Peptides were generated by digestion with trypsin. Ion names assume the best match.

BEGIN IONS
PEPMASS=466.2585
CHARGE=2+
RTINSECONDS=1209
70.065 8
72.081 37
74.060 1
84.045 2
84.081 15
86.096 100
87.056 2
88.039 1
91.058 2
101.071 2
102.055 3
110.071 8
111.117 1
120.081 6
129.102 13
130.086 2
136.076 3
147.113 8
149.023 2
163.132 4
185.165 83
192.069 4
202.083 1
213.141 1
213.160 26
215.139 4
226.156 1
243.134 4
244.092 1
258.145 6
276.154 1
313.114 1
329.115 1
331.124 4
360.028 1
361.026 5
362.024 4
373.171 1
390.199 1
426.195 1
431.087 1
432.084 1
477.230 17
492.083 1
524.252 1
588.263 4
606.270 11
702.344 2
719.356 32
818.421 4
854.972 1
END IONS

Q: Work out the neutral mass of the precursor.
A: First m/z − 1.00728, then × 2: 930.502 Da.

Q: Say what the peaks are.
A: 86.096 is immonium L/I | 185.165 is a_2 | 72.081 is immonium V | 719.356 is y_6 | 213.160 is b_2 | 477.230 is y_4 | 84.081 is immonium K-NH3 | 129.102 is y_1-H2O | 606.270 is y_5 | 147.113 is y_1 | 258.145 is y_2-H2O | 215.139 is int. LE-CO | 243.134 is int. LE | 331.124 is int. ESN | 588.263 is y_5-H2O | 818.421 is y_7 | 102.055 is immonium E | 130.086 is y_1-NH3 | 87.056 is immonium N | 84.045 is immonium E-H2O | 313.114 is int. ESN-H2O | 390.199 is y_3 | 202.083 is int. SN | 276.154 is y_2 | 244.092 is int. NE | 373.171 is y_3-NH3

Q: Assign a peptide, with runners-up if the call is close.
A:
1. LVLESNEK	0.99

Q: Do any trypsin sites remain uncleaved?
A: The peptide contains none.